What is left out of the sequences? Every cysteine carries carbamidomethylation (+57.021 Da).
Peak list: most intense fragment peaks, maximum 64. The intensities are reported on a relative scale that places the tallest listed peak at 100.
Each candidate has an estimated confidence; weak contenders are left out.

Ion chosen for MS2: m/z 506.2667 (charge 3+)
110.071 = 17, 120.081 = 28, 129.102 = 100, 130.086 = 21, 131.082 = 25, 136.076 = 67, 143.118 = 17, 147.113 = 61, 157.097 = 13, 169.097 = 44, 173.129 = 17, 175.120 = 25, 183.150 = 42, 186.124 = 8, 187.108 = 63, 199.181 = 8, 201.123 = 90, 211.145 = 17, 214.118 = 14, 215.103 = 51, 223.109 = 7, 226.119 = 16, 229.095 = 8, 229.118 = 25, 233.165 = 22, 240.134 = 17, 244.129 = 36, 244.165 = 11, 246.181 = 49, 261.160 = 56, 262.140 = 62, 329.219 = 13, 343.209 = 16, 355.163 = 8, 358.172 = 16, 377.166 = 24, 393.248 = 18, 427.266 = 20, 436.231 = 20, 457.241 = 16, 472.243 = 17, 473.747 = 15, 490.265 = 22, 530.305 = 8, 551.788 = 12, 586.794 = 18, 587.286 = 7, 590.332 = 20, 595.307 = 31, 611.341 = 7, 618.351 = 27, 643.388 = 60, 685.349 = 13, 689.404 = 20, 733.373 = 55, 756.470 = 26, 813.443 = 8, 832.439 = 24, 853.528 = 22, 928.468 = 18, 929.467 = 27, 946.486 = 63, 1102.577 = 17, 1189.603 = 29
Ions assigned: 129.102 = y(1)-H2O, 130.086 = y(1)-NH3, 147.113 = y(1), 187.108 = a(2), 215.103 = b(2), 244.129 = y(2)-H2O, 262.140 = y(2), 358.172 = int(SGVN), 377.166 = y(3), 457.241 = int(NVDK), 472.243 = b(5), 473.747 = y(8)^2, 551.788 = y(10)^2, 586.794 = y(11)-NH3^2, 595.307 = y(11)^2, 618.351 = y(5), 685.349 = b(7), 733.373 = y(6), 832.439 = y(7), 928.468 = y(8)-H2O, 929.467 = y(8)-NH3, 946.486 = y(8), 1102.577 = y(10), 1189.603 = y(11)
ID: VDISGVNVDKIDDK
Certainty: secure, 99%
Chemical formula: C64H109N17O25; Theoretical neutral mass: 1515.7781 Da; Precursor mass error: +0.1 ppm; Share of listed intensity explained: 47%; Cleavages seen: 11 of 13; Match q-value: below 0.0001; Source protein: Large ribosomal subunit protein uL6 N-terminal domain-containing protein (LOC101252946, A0A3Q7ISV4); Species: Solanum lycopersicum; Precursor neutral mass: 1515.778 Da; Residues the ladder does not order: V1-D2, K10-I11

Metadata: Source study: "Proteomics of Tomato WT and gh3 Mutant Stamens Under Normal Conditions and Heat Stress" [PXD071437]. Species of origin: Solanum lycopersicum. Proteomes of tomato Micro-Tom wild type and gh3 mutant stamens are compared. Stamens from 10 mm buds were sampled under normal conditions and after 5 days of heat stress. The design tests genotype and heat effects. Sample conditions: strain: Micro-Tom; material: stamens from 10 mm floral buds. Cleaved with trypsin. Which instrument? Q Exactive.